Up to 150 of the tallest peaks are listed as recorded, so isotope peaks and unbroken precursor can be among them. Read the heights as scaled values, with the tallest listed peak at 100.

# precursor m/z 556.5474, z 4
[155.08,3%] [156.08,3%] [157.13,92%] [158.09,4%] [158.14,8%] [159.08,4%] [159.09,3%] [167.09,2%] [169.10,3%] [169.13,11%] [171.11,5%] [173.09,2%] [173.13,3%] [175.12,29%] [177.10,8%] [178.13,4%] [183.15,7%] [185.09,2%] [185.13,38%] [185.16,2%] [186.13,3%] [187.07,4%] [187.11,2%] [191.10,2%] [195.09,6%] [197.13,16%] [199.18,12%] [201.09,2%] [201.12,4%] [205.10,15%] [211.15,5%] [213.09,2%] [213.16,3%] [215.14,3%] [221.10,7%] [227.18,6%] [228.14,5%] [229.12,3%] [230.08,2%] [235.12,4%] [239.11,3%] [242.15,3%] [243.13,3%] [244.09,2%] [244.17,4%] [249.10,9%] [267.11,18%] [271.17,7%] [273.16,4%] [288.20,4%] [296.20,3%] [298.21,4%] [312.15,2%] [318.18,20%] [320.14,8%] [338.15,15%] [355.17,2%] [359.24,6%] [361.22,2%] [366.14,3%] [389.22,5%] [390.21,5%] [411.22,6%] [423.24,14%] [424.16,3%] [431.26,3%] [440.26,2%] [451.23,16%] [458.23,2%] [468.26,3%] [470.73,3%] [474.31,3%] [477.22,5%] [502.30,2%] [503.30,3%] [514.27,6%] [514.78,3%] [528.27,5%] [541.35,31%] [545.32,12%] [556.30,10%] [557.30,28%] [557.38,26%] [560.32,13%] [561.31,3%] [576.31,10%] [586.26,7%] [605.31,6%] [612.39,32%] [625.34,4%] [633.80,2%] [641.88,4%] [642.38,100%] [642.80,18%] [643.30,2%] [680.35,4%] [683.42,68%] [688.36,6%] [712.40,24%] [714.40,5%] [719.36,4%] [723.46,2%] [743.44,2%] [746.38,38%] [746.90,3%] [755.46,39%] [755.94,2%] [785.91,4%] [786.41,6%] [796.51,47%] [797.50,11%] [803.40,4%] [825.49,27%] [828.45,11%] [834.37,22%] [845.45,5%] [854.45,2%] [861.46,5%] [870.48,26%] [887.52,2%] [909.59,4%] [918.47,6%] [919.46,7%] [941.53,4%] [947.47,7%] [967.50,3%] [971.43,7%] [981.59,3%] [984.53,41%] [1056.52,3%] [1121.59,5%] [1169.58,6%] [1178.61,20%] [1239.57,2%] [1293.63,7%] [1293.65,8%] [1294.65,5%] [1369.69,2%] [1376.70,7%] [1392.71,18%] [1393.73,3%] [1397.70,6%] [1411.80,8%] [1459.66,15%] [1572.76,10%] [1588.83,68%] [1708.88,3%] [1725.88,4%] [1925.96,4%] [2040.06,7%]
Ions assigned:
175.12  y1 +R
288.20  y2 +L
359.24  y3 +A
545.32  y4 +W
273.16  y4++
642.38  y5 +P
755.46  y6 +L
870.48  y7 +D
984.53  y8 +N
1121.59  y9 +H
1178.61  y10 +G
1293.63  y11 +D
1392.71  y12 +V
746.38  y13++ +V
1588.83  y14 +P
1725.88  y15 +H
1925.96  y17 +AE
185.13  b2 +AL
298.21  b3 +L
318.18  b6++ +AEH
158.09  y1-NH3
271.17  y2-NH3
625.34  y5-NH3
967.50  y8-NH3
785.91  y14-H2O++
786.41  y14-NH3++
1708.88  y15-NH3
854.45  y15-H2O++
919.46  y16-NH3++
714.40  b7-H2O
157.13  a2
167.09  int(GH-CO)
169.13  int(PV-CO)
173.09  int(AE-CO)
183.15  int(LP-CO)
195.09  int(GH)
197.13  int(PV)
199.18  int(LL-CO)
201.09  int(AE)
201.12  int(DL-CO)
211.15  int(LP)
227.18  int(LL)
229.12  int(DL)
230.08  int(ND)
235.12  int(HP)
239.11  int(EH-CO)
249.10  int(EH-H2O)
267.11  int(EH)
296.20  int(PVV)
320.14  int(AEH-H2O)
338.15  int(AEH)
411.22  int(PVVD)
424.16  int(DGHN)
451.23  int(LAEH)
468.26  int(LPWA)
605.31  int(PVVDGH)
159.09  immonium W
158.14  a2 M+1
186.13  b2 M+1
First choice: ALLAEHPVVDGHNDLPWALR - very strong, 99%
Elemental formula: C101H155N29O28
Precursor error: +0.4 ppm
Intensity explained: 53%
Protein match: Membrane dipeptidase (Peptidase family M19) (SRIMR7_24930, A0ABY3Z503)
Position in protein: 10-29
Organism: Streptomyces rimosus
Measured neutral mass: 2222.160 Da
Order taken from the database: A1-L2, A4-E5

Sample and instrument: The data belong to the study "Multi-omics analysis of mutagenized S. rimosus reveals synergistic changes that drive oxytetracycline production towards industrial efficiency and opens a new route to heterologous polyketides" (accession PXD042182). The sample was taken from Streptomyces rimosus subsp. rimosus. enzyme=trypsin. Note that the instrument was Q Exactive HF. Fragment peaks have been charge-reduced to 1+ wherever their charge could be determined.